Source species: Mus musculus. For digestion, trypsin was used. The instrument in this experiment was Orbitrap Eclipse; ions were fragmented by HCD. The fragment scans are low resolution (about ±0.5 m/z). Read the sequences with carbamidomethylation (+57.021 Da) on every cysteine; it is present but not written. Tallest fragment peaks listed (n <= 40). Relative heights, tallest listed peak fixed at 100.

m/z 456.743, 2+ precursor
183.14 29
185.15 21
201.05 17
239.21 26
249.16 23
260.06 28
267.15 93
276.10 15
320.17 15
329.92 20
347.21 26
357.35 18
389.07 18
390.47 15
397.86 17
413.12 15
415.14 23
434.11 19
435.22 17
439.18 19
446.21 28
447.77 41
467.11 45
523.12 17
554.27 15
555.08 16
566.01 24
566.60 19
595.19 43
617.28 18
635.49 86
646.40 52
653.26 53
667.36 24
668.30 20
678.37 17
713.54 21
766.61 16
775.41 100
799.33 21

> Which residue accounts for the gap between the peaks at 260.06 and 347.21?
Measured gap 87.15 versus residue mass 87.03: a match to serine (S).

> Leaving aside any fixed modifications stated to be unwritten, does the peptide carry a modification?
No, there is none to report.

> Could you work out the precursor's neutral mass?
The value is 911.471 Da, the product of (m/z − 1.00728) and 2.

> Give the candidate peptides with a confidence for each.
{"HEAEVSLK": "99%"}

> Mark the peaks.
239.21: a2+, 249.16: b2-H2O+, 260.06: y2+, 267.15: b2+, 320.17: b3-H2O+, 347.21: y3+, 446.21: y4+, 447.77: precursor-H2O++, 467.11: b4+, 646.40: y6+, 653.26: b6+, 775.41: y7+